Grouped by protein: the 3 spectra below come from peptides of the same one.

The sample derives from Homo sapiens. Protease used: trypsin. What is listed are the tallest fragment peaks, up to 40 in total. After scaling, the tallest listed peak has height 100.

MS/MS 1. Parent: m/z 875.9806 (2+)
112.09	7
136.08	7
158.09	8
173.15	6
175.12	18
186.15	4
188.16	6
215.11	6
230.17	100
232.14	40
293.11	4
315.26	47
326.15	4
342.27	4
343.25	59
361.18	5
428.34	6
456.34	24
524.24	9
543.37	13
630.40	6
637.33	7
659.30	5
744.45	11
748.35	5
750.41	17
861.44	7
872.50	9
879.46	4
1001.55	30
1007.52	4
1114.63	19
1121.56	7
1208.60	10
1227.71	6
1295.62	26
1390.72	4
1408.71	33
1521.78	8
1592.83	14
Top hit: [+229.1629]-IISSNQELIYEGR
Reliability: high
Annotation: 175.12 = y1; 232.14 = y2; 361.18 = y3; 524.24 = y4; 637.33 = y5; 750.41 = y6; 879.46 = y7; 1007.52 = y8; 1121.56 = y9; 1208.60 = y10; 1295.62 = y11; 1408.71 = y12; 343.25 = b1; 456.34 = b2; 543.37 = b3; 630.40 = b4; 744.45 = b5; 872.50 = b6; 1001.55 = b7; 1114.63 = b8; 1227.71 = b9; 158.09 = y1-NH3; 215.11 = y2-NH3; 315.26 = a1; 428.34 = a2; 293.11 = int. YE; 112.09 = imm(R-NH3); 136.08 = imm(Y); 230.17 = tag ion

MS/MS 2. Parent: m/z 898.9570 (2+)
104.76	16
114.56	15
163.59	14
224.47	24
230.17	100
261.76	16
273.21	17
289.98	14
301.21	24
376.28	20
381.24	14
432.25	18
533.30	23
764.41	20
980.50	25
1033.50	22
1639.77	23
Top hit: [+229.1629]-AMTHFTDEC[+57.0215]VK[+229.1629]
Reliability: high
Annotation: 376.28 = y1; 764.41 = y4; 980.50 = y6; 301.21 = b1; 432.25 = b2; 533.30 = b3; 1033.50 = b7; 273.21 = a1; 230.17 = tag ion

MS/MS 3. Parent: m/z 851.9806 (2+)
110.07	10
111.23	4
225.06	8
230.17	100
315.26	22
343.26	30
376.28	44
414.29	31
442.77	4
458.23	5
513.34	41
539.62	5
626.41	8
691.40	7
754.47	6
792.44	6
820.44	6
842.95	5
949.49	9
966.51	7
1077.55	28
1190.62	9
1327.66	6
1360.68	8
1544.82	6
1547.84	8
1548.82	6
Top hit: [+229.1629]-LAYNEEQIHK[+229.1629]
Reliability: high
Annotation: 376.28 = y1; 513.34 = y2; 626.41 = y3; 754.47 = y4; 343.26 = b1; 414.29 = b2; 691.40 = b4; 820.44 = b5; 949.49 = b6; 1077.55 = b7; 1190.62 = b8; 315.26 = a1; 110.07 = imm(H); 230.17 = tag ion

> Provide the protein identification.
Serine/threonine-protein kinase TBK1 (TBK1, Q9UHD2).

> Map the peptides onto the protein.
IISSNQELIYEGR (345-357), LAYNEEQIHK (575-584), AMTHFTDECVK (597-607).

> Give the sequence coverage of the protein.
They cover 34 of 729 residues (5%).